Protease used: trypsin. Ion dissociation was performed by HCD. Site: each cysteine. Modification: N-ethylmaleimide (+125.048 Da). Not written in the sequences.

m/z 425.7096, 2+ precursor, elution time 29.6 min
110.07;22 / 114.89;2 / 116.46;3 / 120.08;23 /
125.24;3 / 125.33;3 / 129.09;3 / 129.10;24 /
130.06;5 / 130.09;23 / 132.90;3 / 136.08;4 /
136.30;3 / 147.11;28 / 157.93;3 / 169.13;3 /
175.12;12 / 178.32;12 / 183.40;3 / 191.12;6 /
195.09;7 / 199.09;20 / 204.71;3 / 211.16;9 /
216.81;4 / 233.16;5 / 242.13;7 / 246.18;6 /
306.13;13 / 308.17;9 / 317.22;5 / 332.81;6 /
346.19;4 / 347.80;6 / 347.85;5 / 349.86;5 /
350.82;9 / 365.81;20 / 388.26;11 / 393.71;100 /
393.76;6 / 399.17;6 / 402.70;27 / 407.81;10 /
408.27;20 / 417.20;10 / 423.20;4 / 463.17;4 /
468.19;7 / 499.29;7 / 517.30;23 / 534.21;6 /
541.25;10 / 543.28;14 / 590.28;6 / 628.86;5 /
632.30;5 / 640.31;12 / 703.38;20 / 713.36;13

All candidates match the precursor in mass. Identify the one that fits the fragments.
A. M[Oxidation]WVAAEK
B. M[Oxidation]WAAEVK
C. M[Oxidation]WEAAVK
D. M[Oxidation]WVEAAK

Option: C; peptide: M[Oxidation]WEAAVK. Tally of matched b and y ions: 3 for A, 4 for B, 8 for C and 3 for D.

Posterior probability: 99%
Fragment annotation: y1-H2O at 129.10, y1-NH3 at 130.09, y1 at 147.11, y2 at 246.18, a2 at 306.13, y3 at 317.22, y4 at 388.26, parent-CH4SO++ at 393.71, parent-NH3++ at 417.20, b3 at 463.17, y5-H2O at 499.29, y5 at 517.30, b4 at 534.21, b5-CH4SO at 541.25, b6-CH4SO at 640.31, y6 at 703.38